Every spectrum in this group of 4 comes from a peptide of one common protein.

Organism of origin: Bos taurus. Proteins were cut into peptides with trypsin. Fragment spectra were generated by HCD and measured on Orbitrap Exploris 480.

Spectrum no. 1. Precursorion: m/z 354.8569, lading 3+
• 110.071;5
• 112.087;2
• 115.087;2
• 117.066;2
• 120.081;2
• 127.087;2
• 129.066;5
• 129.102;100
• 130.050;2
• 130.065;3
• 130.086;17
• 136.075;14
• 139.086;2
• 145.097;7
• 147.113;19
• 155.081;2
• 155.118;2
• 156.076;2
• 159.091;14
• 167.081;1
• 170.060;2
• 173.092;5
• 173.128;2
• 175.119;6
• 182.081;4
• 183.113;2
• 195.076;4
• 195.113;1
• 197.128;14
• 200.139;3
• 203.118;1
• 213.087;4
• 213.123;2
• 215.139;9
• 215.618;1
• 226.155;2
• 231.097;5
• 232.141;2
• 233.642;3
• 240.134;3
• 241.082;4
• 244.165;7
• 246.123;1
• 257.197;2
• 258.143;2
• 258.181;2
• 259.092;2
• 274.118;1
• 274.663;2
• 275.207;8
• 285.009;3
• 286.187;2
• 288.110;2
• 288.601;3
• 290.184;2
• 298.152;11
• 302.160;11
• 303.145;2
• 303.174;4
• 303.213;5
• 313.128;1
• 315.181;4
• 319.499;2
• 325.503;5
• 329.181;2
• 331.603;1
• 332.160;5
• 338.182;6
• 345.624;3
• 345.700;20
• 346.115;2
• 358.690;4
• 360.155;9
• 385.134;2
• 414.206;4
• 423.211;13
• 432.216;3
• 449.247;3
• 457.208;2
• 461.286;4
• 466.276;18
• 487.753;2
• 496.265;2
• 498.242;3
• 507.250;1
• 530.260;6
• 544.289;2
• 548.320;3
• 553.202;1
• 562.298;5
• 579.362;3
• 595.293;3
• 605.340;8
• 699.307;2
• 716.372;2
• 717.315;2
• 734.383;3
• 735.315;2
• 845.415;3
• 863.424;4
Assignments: {"y1-H2O+": 129.10, "y1+": 147.11, "y1-NH3+": 130.09, "imm W": 159.09, "y7-H2O++": 423.21, "y5+": 605.34, "y2+": 275.21, "y3+": 461.29, "y6-H2O++": 358.69, "y7+": 863.42, "y5++": 303.17, "y6+": 734.38, "b2+": 200.14, "y7++": 432.22, "y4+": 548.32, "y7-H2O+": 845.42, "b2-NH3+": 183.11, "b3+": 329.18, "y2-H2O+": 257.20, "y8++": 496.27, "y4++": 274.66, "y2-NH3+": 258.18, "y8-NH3++": 487.75, "y6-H2O+": 716.37}
Assignment: AKEEGSWKK
How sure: 99%

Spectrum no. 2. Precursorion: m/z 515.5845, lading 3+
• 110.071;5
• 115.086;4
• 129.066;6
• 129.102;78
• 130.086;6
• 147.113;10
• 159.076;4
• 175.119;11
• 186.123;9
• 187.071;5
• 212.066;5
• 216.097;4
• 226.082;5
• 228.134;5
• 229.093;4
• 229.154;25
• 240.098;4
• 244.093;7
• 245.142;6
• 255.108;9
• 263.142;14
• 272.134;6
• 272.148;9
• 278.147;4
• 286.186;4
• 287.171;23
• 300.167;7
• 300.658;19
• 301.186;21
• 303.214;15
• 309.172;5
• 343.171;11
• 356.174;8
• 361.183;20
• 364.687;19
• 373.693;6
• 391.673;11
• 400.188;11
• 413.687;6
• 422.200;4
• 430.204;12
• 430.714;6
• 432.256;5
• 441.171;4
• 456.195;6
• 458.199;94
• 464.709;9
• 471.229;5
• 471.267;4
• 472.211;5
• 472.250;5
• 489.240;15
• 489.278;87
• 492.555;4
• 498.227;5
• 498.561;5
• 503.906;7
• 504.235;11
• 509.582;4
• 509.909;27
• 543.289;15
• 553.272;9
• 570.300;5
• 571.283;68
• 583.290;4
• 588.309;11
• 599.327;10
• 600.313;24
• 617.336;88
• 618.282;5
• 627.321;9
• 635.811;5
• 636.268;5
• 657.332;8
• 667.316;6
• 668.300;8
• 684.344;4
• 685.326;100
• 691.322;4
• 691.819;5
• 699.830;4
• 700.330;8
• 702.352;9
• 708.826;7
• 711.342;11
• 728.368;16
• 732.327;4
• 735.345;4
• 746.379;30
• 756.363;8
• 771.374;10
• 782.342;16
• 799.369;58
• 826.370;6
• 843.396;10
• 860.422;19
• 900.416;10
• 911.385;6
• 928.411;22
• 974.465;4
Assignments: {"b6+": 685.33, "b4+": 458.20, "y5+": 617.34, "y4+": 489.28, "y1-H2O+": 129.10, "b5+": 571.28, "b7+": 799.37, "y6+": 746.38, "p-NH3+++": 509.91, "y5-NH3+": 600.31, "b8+": 928.41, "y5-NH3++": 300.66, "y7+": 860.42, "y6-H2O++": 364.69, "y6-H2O+": 728.37, "b7-NH3+": 782.34, "y2+": 303.21, "a5+": 543.29, "a4+": 430.20, "internal RGE": 343.17, "b7++": 400.19, "b7-NH3++": 391.67, "y1+": 147.11, "a7+": 771.37, "y7-NH3+": 843.40, "y5-H2O+": 599.33, "a8+": 900.42, "b8++": 464.71, "b2-NH3+": 255.11, "b5-H2O+": 553.27, "a6+": 657.33, "b6-NH3+": 668.30, "internal NE": 244.09, "y5-H2O++": 300.17, "y6++": 373.69, "b8-NH3+": 911.39, "y7++": 430.71, "b8-NH3++": 456.20, "b2+": 272.13, "y1-NH3+": 130.09, "y4++": 245.14, "b6-H2O+": 667.32, "internal NE-H2O": 226.08, "y5++": 309.17, "internal GE": 187.07, "internal LN": 228.13, "y3+": 432.26, "y4-NH3+": 472.25, "internal QGER": 471.23, "internal NN": 229.09, "y4-H2O+": 471.27, "p-H2O+++": 509.58, "internal NE-CO": 216.10, "y2-NH3+": 286.19, "b4-NH3+": 441.17, "y7-NH3++": 422.20, "y8+": 974.47, "internal GE-CO": 159.08}
Assignment: DRGELNNEQGERK
How sure: 99%

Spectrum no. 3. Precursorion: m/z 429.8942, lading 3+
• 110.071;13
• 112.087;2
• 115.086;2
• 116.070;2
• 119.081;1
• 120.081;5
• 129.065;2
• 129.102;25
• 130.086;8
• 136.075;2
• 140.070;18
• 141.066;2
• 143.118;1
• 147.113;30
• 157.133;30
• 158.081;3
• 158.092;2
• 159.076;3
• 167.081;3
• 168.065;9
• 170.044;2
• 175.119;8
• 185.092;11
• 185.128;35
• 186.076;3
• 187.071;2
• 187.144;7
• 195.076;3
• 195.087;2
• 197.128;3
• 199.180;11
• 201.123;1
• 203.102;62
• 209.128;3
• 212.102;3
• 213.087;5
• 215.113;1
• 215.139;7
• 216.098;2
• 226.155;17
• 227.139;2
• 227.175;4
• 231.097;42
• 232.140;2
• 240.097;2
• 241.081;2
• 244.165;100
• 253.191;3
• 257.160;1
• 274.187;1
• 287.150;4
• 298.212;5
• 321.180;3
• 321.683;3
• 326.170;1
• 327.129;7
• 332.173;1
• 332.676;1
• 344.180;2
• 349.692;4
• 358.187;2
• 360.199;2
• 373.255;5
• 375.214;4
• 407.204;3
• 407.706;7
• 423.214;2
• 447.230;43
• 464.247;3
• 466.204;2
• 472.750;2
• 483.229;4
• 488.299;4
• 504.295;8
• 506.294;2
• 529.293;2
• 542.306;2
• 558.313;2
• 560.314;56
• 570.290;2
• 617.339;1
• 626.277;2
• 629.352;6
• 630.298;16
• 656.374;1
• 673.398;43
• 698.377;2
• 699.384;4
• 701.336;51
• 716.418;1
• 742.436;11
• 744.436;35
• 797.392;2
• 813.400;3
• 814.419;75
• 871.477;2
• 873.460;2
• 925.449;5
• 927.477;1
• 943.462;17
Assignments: {"y2+": 244.17, "a2+": 203.10, "b2+": 231.10, "y1+": 147.11, "y1-H2O+": 129.10, "y2-H2O+": 226.16, "y1-NH3+": 130.09, "internal PND": 327.13, "b2-H2O+": 213.09, "imm F": 120.08, "internal RPND": 483.23, "internal AFR": 375.21, "internal IAFR": 488.30, "y7+": 873.46, "y2-NH3+": 227.14, "y8++": 472.75, "b3+": 344.18, "y9++": 529.29, "imm R-NH3": 112.09, "y5+": 570.29, "b3-H2O+": 326.17}
Assignment: TEIAFRPNDPK
How sure: 99%
Probably mixed in: QETLDGHMVVR (3+), giving y1+ 175.12, y2+ 274.19, y3+ 373.26, y4+ 504.30, y6+ 698.38, y7+ 813.40

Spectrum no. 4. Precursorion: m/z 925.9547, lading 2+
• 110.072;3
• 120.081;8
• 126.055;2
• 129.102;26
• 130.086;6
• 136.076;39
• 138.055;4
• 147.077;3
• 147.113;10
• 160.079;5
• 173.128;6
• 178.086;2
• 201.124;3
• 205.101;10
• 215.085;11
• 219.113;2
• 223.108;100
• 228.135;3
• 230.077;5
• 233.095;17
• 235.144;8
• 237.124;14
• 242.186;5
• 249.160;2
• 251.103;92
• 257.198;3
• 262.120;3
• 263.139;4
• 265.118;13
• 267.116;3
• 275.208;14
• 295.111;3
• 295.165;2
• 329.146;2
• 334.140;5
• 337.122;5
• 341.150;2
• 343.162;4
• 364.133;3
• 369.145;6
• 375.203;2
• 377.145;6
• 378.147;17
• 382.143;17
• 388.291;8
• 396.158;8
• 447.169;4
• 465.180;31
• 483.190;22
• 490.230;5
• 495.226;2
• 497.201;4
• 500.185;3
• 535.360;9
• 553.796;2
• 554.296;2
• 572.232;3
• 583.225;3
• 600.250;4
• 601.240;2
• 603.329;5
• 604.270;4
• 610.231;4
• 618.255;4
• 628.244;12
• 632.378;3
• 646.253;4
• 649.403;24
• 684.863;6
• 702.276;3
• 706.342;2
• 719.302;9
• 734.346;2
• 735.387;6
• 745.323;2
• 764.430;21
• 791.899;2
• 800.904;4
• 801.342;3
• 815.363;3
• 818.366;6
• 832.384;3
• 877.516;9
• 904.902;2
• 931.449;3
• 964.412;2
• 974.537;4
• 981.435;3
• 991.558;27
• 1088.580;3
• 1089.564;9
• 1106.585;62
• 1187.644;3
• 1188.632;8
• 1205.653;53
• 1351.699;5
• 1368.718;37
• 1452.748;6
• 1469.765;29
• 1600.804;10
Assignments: {"a2+": 223.11, "b2+": 251.10, "y9+": 1106.59, "y10+": 1205.65, "imm Y": 136.08, "y11+": 1368.72, "b4-H2O+": 465.18, "y12+": 1469.77, "y8+": 991.56, "y1-H2O+": 129.10, "y5+": 649.40, "b4+": 483.19, "y6+": 764.43, "b3+": 382.14, "b2-H2O+": 233.10, "internal YMT-H2O": 378.15, "internal TY-CO": 237.12, "y2+": 275.21, "internal TY": 265.12, "b5-H2O+": 628.24, "y1+": 147.11, "y13+": 1600.80, "y7+": 877.52, "y9-NH3+": 1089.56, "y4+": 535.36, "internal YMT": 396.16, "y3+": 388.29, "imm F": 120.08, "internal YV-CO": 235.14, "y10-NH3+": 1188.63, "internal DNF": 377.15, "y1-NH3+": 130.09, "y12-NH3+": 1452.75, "y11++": 684.86, "y12++": 735.39, "y10++": 603.33, "internal LK": 242.19, "internal IDNF": 490.23, "internal DN": 230.08, "y11-NH3+": 1351.70, "y13++": 800.90, "internal YV": 263.14, "y8-NH3+": 974.54, "internal DNI": 343.16, "b5+": 646.25, "a5+": 618.26, "y9-H2O+": 1088.58, "internal YM-CO": 267.12, "y10-H2O+": 1187.64, "internal NI": 228.14, "internal YM": 295.11, "internal NF": 262.12, "y5-NH3+": 632.38, "b3-H2O+": 364.13, "y2-H2O+": 257.20, "internal VDN": 329.15, "b6+": 745.32, "y9++ isotope": 554.30, "internal NFL": 375.20, "y13-H2O++": 791.90, "y9++": 553.80, "internal MTYV": 495.23}
Assignment: SYMTYVDNIDNFLKK
How sure: 99%

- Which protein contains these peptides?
  Sodium/potassium-transporting ATPase subunit beta (ATP1B1, G3MWR4).

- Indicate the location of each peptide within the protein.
  AKEEGSWKK (6-14), TEIAFRPNDPK (86-96), SYMTYVDNIDNFLKK (97-111), DRGELNNEQGERK (135-147).

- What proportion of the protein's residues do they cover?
  They cover 16% of the protein, 48 of its 303 residues.